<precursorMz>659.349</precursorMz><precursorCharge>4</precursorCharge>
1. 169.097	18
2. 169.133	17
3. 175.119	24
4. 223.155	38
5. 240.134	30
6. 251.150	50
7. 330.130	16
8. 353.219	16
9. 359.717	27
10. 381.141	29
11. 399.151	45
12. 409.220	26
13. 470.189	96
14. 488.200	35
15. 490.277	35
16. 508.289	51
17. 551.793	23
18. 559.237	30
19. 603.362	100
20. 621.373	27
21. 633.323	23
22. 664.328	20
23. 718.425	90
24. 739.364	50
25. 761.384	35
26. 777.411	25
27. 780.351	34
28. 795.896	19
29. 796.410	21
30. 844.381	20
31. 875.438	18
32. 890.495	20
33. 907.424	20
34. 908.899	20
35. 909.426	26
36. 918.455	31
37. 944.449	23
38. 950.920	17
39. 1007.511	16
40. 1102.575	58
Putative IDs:
  HIPAALPVSGTLSSSNPDLLQSHHR, 90%
Elemental formula: C114H184N36O36 | Matched intensity: 42% | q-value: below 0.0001 | Protein match: Rap guanine nucleotide exchange factor 2 (Rapgef2, Q8CHG7) | Protein positions: 571-595 | Species: Mus musculus | Measured neutral mass: 2633.367 Da | Residues whose order the peaks leave open: H1-I2, P3-A5, P7-V8, S9-T11, S13-N16, P17-D18, Q21-H24
Assignments: y1 = 175.119; a2 = 223.155; internal PAA = 240.134; b2 = 251.150; internal IPAA = 353.219; b5 = 490.277; y9²⁺ = 551.793; b6 = 603.362; y5 = 664.328; y13²⁺ = 739.364; y6 = 777.411; y14²⁺ = 795.896; y7 = 890.495; y17²⁺ = 918.455; y19-H2O²⁺ = 1007.511; y9 = 1102.575

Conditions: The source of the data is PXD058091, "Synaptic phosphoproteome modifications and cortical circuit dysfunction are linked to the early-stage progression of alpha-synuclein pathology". Sample species: Mus musculus. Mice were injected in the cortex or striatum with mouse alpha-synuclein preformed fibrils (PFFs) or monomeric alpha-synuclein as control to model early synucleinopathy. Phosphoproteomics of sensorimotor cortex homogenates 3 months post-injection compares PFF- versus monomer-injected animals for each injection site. Digestion of the proteins employed trypsin. Instrument used: Orbitrap Fusion Lumos. Fragmentation used: HCD.